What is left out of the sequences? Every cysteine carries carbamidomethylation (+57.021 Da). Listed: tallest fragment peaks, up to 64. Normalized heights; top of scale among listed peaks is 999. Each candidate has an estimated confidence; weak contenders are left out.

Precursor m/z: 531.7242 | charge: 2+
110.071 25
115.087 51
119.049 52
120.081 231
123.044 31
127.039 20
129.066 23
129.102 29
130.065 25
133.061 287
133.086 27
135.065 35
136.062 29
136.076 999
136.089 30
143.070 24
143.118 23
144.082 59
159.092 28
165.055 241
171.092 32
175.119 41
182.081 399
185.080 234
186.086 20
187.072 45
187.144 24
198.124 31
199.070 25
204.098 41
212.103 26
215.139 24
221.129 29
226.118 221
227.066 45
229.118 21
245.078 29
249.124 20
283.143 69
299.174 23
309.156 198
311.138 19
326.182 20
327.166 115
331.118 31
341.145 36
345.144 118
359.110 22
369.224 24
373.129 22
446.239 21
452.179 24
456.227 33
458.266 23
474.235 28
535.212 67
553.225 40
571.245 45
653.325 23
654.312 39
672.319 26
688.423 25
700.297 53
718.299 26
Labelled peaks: y_1 = 182.081, y_2 = 345.144, b_2 = 245.078, b_5 = 571.245, b_6 = 718.299, b_2-H2O = 227.066, b_4-H2O = 452.179, b_5-H2O = 553.225, b_6-H2O = 700.297, int PQ-CO = 198.124, int TF-CO = 221.129, int PQ = 226.118, int TF = 249.124, int FY-CO = 283.143, int PQT-H2O = 309.156, int FY = 311.138, int PQT = 327.166, int DPQ = 341.145, int PQTF = 474.235, immonium F = 120.081, immonium Y = 136.076
Best hit: EDPQTFYY
ID confidence: 0.95
Could also be: n/a
Modified residues: none
Theoretical neutral mass: 1061.4342 Da
Explained intensity: 58%
Bonds covered: 4 of 7
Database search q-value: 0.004
Protein match: Serotransferrin (TF, P02787)
Protein's organism: Homo sapiens
Termini: one end was not made by the enzyme

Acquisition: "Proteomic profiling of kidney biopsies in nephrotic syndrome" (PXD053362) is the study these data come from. Species sampled: Homo sapiens. Sample conditions: material: laser-microdissected kidney biopsy tissue (FFPE); clinical group: idiopathic nephrotic syndrome. enzyme=trypsin. Which instrument and fragmentation? Orbitrap Exploris 480 and HCD.